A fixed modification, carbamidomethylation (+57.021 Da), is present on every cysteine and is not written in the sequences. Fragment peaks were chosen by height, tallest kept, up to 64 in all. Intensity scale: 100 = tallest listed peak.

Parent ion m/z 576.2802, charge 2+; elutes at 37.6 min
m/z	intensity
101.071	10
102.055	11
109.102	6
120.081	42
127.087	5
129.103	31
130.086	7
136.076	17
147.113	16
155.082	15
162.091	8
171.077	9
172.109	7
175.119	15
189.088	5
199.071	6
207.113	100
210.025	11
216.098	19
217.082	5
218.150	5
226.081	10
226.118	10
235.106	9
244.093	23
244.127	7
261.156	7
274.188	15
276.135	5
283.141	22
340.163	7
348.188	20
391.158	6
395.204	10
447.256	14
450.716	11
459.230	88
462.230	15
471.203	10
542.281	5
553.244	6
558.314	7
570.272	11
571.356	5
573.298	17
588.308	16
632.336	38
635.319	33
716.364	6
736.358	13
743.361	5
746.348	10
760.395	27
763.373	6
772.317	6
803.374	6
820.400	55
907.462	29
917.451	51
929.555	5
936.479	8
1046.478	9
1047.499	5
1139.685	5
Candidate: SFPGQGMVSNK - 99%
PTMs: none; Chemical formula: C49H78N14O16S; Theoretical neutral mass: 1150.5441 Da; Matched intensity: 58%; Backbone bonds with an ion: 8 of 10; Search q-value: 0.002; Neutral mass: 1150.546 Da
Matched peaks: [(101.071, "imm. Q"), (120.081, "imm. F"), (127.087, "int(PG-CO)"), (129.103, "y_1-H2O+"), (130.086, "y_1-NH3+"), (147.113, "y_1+"), (155.082, "int(PG)"), (207.113, "a_2+"), (235.106, "b_2+"), (244.127, "y_2-NH3+"), (261.156, "y_2+"), (283.141, "int(PGQ)"), (340.163, "int(PGQG)"), (348.188, "y_3+"), (447.256, "y_4+"), (450.716, "y_9-NH3++"), (459.230, "y_9++"), (471.203, "int(PGQGM)"), (570.272, "int(PGQGMV)"), (635.319, "y_6+"), (746.348, "y_7-NH3+"), (763.373, "y_7+"), (803.374, "y_8-NH3+"), (820.400, "y_8+"), (917.451, "y_9+"), (1047.499, "y_10-NH3+")]

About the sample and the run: The digest was prepared with trypsin. Precursors were fragmented using HCD; instrument: Q Exactive.